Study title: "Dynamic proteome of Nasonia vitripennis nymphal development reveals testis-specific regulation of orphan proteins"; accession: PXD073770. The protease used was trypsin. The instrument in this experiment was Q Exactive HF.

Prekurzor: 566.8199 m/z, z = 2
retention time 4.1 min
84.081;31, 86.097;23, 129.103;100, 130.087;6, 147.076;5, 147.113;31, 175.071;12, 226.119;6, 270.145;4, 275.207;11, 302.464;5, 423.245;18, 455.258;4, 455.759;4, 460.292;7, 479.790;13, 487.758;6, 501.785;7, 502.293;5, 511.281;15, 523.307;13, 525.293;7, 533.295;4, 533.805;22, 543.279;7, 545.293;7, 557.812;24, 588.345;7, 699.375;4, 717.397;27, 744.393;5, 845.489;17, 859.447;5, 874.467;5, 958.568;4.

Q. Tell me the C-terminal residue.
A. That is lysine (K).

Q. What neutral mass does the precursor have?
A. It is 1131.625 Da, since (m/z − 1.00728) × 2 gives that value.

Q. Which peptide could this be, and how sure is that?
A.
- SSLKEQANKK (0.99)

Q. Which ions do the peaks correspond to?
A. imm(K-NH3) 84.081, imm(L/I) 86.097, y1-H2O 129.103, y1-NH3 130.087, a2 147.076, y1 147.113, b2 175.071, b3-H2O 270.145, y2 275.207, y7 2+ 423.245, y4 460.292, y8 2+ 479.790, y9 2+ 523.307, b5 545.293, prec-H2O 2+ 557.812, y5 588.345, y6-H2O 699.375, y6 717.397, b7 744.393, y7 845.489, y8 958.568